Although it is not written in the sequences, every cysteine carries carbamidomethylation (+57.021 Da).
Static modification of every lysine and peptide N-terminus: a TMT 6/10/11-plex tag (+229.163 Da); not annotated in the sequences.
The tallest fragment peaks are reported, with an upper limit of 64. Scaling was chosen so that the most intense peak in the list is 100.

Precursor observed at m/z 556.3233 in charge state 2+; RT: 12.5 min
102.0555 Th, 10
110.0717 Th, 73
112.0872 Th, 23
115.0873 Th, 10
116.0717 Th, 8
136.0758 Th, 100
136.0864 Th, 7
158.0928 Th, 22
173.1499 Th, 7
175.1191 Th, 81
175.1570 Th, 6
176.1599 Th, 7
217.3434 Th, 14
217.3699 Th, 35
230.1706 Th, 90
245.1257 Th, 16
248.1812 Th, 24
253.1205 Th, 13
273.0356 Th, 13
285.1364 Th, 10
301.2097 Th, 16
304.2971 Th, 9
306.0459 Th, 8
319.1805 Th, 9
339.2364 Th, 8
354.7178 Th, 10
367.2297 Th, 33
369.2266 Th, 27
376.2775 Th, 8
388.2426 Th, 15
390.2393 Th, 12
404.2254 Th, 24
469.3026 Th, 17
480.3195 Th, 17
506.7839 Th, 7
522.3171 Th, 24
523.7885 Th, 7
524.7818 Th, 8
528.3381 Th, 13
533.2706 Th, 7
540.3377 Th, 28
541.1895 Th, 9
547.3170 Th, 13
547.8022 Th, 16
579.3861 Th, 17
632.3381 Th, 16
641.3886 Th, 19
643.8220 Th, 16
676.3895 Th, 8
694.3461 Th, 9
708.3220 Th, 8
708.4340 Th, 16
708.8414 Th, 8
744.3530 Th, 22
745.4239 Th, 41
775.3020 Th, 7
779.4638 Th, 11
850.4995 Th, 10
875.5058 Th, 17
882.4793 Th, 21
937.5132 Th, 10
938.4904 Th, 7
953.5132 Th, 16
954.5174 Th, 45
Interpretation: HLVEAASR
Confidence in the match: 0.99
Not ruled out: none close
Mods: only the fixed ones
Calculated monoisotopic mass: 1110.6348 Da
Explained intensity: 44%
Observed mass: 1110.632 Da
Ion assignments: 230.1706 whole tag, 175.1191 y1, 110.0717 immonium H, 745.4239 y7, 367.2297 b1, 404.2254 y4, 112.0872 immonium R-NH3, 158.0928 y1-NH3, 480.3195 b2, 579.3861 b3, 632.3381 y6, 245.1257 y2-NH3, 708.4340 b4, 547.3170 precursor-H2O++, 390.2393 b5++, 779.4638 b5, 354.7178 b4++, 850.4995 b6, 102.0555 immonium E, 339.2364 a1, 533.2706 y5

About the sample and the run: Taxon: Rattus norvegicus. The digest was prepared with trypsin. Acquisition: HCD on Q Exactive HF.